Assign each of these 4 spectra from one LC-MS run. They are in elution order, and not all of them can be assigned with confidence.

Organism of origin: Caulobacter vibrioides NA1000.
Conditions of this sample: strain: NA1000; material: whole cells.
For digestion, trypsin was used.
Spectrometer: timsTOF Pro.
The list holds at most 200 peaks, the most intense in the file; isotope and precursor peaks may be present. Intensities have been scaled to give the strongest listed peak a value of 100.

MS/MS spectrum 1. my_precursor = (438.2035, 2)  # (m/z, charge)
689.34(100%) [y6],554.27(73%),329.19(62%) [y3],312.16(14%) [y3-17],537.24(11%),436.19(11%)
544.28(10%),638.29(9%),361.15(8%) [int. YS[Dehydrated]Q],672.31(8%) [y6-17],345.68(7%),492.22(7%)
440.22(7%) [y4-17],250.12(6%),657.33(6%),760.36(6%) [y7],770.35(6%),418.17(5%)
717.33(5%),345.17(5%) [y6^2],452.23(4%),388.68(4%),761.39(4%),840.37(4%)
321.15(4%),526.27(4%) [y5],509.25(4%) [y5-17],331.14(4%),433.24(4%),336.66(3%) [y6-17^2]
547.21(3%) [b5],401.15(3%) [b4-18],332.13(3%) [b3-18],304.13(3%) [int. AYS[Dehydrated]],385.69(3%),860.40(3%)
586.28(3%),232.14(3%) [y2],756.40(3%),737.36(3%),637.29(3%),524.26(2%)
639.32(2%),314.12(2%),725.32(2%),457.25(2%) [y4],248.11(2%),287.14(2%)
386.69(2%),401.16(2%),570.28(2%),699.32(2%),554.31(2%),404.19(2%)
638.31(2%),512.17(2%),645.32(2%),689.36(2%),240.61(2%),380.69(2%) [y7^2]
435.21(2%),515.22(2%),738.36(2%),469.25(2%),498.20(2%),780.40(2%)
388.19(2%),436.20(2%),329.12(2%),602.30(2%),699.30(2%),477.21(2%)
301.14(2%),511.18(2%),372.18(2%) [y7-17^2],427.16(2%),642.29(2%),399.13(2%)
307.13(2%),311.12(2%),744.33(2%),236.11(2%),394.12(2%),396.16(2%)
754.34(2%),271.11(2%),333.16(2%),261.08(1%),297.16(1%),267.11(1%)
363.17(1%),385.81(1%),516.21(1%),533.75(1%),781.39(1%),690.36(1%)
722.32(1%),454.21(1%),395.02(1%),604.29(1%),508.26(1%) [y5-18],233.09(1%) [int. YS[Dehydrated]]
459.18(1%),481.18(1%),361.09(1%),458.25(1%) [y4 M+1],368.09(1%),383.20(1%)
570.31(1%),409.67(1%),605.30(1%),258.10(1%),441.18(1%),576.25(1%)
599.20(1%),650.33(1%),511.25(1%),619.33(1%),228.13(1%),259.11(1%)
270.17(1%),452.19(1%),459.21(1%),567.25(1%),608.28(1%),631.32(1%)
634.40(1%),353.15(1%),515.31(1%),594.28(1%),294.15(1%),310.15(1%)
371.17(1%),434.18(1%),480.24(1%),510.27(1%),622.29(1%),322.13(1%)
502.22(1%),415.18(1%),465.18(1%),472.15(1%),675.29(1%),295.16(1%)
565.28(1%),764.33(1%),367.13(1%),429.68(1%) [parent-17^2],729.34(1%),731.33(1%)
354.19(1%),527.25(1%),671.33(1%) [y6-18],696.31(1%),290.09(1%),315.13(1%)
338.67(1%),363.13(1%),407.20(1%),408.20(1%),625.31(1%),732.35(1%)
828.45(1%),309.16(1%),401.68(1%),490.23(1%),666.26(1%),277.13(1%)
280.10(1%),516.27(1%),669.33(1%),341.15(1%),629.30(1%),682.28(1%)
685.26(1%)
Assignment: DAYS[Dehydrated]QPGR
Estimated probability: 0.90
PTMs: dehydration on S4
Formula: C37H54N12O13
Calculated monoisotopic mass: 874.3933 Da
Precursor mass error: -1.0 ppm
Neutral mass: 874.392 Da

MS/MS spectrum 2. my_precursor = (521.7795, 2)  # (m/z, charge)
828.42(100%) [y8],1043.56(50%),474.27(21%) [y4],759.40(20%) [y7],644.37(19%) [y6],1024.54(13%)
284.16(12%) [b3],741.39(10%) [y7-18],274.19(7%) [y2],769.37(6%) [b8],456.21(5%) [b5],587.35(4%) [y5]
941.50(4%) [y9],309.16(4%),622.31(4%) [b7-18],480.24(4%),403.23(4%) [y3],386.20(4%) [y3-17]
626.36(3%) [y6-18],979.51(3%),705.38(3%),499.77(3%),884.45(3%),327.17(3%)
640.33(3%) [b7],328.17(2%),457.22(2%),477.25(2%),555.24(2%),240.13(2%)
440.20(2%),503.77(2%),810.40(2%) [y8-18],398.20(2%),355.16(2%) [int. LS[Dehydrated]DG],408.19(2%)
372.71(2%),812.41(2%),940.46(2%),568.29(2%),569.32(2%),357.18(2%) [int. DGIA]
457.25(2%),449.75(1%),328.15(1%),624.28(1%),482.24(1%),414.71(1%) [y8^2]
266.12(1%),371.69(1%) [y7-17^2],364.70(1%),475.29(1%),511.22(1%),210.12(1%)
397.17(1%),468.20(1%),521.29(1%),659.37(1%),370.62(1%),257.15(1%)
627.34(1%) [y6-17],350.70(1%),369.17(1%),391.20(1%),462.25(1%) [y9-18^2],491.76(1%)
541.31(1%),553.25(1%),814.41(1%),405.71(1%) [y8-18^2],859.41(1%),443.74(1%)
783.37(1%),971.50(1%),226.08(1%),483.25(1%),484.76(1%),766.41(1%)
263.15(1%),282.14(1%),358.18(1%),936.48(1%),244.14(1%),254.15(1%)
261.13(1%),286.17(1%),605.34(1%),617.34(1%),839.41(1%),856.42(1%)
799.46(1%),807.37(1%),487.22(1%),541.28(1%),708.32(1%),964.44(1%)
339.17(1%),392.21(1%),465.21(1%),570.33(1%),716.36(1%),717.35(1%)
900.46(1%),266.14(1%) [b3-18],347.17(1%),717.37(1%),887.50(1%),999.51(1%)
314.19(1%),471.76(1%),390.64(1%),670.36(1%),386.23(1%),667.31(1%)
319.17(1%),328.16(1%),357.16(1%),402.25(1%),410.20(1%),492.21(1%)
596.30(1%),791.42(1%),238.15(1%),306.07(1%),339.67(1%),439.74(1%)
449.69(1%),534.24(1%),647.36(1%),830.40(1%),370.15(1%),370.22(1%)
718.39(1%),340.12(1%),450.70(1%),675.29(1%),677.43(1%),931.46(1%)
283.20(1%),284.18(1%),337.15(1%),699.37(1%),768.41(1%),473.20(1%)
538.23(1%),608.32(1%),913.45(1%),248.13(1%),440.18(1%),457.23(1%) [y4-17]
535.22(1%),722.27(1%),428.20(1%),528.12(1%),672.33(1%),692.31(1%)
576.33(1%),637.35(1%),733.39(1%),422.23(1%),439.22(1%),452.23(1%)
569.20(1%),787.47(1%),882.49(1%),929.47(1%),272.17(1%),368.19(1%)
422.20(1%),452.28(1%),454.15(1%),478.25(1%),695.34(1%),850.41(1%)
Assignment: TLS[Dehydrated]DGIAEVR
Estimated probability: 0.85
PTMs: dehydration on S3
Formula: C44H75N13O16
Calculated monoisotopic mass: 1041.5455 Da
Precursor mass error: -1.0 ppm
Neutral mass: 1041.544 Da

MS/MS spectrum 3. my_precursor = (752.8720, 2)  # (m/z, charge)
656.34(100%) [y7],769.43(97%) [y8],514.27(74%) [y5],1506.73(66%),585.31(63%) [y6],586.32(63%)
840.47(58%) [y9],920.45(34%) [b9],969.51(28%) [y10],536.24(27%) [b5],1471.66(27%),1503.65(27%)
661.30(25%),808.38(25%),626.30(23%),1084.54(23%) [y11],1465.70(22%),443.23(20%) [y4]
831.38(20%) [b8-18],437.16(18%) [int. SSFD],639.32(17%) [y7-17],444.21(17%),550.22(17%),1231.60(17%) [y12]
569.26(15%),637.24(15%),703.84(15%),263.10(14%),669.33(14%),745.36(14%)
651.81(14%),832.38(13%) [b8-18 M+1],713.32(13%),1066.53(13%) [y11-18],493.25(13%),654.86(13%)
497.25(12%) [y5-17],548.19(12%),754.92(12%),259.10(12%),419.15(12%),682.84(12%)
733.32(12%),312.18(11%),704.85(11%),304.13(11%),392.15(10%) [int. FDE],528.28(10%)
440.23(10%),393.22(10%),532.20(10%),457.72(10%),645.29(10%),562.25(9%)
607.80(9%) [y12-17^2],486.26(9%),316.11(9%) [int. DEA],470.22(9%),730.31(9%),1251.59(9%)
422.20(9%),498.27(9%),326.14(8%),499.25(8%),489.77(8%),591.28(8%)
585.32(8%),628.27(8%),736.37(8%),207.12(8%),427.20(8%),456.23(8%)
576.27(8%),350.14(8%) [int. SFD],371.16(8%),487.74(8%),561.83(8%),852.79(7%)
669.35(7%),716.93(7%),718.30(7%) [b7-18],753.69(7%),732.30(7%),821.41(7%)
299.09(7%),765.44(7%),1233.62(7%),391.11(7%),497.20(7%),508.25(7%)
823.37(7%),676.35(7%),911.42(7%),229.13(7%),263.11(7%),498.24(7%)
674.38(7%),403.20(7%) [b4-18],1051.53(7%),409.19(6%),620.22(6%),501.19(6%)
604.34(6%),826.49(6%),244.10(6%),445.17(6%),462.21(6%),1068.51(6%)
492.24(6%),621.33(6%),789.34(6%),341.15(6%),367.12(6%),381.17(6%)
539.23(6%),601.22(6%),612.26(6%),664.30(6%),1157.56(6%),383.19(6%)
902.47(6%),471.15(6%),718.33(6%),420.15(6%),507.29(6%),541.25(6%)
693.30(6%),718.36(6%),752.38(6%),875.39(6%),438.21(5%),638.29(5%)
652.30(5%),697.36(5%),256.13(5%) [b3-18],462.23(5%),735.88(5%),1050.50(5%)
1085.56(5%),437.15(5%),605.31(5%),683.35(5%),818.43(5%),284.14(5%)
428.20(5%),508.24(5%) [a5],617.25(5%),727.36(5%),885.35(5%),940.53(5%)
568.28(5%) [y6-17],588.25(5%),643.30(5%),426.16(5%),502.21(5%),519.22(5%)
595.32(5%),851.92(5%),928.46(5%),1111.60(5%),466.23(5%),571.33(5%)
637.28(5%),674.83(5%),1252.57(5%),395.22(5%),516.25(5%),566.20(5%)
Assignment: VSSFDEALAAANAT[Dehydrated]R
Estimated probability: 0.85
PTMs: dehydration on T14
Formula: C64H101N19O23
Calculated monoisotopic mass: 1503.7318 Da
Precursor mass error: -1.5 ppm
Neutral mass: 1503.729 Da

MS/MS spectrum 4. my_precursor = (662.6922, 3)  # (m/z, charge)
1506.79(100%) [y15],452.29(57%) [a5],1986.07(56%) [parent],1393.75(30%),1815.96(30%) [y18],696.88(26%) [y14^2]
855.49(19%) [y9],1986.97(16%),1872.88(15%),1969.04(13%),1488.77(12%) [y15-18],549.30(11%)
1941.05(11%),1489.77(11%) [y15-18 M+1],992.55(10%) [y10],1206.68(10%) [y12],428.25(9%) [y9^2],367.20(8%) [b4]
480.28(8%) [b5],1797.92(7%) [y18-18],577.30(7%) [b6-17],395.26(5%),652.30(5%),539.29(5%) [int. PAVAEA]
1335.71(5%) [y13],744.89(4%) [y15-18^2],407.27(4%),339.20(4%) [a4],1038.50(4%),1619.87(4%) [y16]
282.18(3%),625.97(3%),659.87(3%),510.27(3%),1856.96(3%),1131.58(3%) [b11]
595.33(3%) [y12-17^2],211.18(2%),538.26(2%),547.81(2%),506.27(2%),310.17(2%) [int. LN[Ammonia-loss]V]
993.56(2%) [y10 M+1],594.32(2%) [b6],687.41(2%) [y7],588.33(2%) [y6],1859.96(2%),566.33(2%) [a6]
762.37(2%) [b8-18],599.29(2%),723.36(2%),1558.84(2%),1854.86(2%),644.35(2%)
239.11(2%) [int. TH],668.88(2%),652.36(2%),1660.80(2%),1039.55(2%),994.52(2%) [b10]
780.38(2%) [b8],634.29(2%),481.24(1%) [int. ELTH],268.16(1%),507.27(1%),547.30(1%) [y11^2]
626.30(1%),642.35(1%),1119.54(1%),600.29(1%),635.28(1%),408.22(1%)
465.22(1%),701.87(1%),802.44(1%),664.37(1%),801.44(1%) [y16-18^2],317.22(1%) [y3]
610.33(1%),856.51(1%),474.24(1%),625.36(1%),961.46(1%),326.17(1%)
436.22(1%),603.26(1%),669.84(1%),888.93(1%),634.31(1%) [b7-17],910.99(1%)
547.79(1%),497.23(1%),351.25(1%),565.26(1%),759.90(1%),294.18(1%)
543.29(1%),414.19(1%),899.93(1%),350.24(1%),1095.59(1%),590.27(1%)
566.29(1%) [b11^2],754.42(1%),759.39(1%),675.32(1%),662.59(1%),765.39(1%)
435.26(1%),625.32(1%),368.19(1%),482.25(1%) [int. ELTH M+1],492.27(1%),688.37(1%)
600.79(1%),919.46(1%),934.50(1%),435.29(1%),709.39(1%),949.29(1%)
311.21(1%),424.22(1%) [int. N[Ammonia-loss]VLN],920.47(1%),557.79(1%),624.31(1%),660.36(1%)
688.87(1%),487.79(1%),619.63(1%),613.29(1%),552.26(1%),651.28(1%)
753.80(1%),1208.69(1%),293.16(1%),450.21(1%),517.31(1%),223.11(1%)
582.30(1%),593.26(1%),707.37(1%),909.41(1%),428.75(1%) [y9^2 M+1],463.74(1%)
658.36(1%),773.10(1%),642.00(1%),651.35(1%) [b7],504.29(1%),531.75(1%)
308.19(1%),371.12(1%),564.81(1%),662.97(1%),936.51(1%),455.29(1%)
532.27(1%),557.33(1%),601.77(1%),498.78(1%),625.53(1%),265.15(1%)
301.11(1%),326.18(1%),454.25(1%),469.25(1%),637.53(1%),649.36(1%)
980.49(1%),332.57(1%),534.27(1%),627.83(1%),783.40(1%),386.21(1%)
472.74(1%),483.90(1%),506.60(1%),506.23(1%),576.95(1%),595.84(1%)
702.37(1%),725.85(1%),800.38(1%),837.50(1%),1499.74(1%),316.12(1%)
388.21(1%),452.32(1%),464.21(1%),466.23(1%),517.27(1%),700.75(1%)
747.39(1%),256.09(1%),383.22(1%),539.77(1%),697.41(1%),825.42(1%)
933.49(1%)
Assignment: GLN[Ammonia-loss]VLNGELTHPAVAEALGK
Estimated probability: 0.70
Neutral mass: 1985.055 Da